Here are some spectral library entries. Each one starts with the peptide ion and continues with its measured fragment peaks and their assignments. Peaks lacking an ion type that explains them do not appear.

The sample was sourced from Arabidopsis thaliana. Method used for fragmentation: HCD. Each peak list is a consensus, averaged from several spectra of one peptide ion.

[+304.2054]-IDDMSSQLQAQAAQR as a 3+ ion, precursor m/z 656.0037
101.071 43 Imm-Q
104.052 25 Imm-M
175.118 68 y1+
200.102 32 int(QA)
216.097 17 int(SQ)
242.149 12 int(QL)
271.139 19 int(AQA)
286.151 20 y2-NH3+
303.177 12 y2+
305.209 23 whole tag
374.213 18 y3+
418.293 40 b1+
533.318 31 b2+
573.310 24 y5+
644.346 40 y6+
648.346 100 b3+
755.378 14 y7-NH3+
772.403 25 y7+
779.386 22 b4+
848.409 12 b5-H2O+
885.489 14 y8+
Confidence: secure

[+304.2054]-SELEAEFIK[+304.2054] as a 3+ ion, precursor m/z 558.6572
102.055 27 Imm-E
305.211 35 whole tag
451.316 100 y1+
521.285 41 b2+
564.400 16 y2+
634.371 29 b3+
763.414 39 b4+
834.448 19 b5+
Confidence: secure